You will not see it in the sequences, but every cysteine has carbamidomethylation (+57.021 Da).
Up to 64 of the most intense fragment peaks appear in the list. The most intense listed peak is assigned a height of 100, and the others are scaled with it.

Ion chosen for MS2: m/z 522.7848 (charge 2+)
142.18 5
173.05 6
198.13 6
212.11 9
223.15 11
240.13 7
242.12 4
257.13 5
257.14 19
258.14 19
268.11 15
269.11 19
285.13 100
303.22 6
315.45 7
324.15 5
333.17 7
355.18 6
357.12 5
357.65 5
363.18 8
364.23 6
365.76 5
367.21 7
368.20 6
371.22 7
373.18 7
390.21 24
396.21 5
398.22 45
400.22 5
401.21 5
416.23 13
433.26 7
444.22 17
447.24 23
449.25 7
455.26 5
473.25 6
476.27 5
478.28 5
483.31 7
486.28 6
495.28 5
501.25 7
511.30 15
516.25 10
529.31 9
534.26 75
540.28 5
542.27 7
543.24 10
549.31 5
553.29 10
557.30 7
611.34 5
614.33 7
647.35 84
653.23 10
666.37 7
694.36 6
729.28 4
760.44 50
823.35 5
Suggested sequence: FHILSGWGK
Posterior probability: 0.99
Alternative assignments: none in contention
PTMs: none
Calculated monoisotopic mass: 1043.5553 Da
Mass error: -0.2 ppm
Intensity explained: 60%
Protein match: Coagulation factor VIIi (F7, A0A674EQV7)
Residues whose order the peaks leave open: W7-K9
Fragment assignments: 390.21 (y3 +WGK); 447.24 (y4 +G); 534.26 (y5 +S); 647.35 (y6 +L); 760.44 (y7 +I); 449.25 (y8++ +H); 285.13 (b2 +FH); 398.22 (b3 +I); 511.30 (b4 +L); 516.25 (y5-H2O); 257.14 (a2); 483.31 (a4); 258.14 (int. LSG); 364.23 (int. HIL); 444.22 (int. LSGW)

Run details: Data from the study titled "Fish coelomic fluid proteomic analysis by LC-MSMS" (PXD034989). The protein sample was treated with trypsin for digestion. Instrument of acquisition: timsTOF Pro.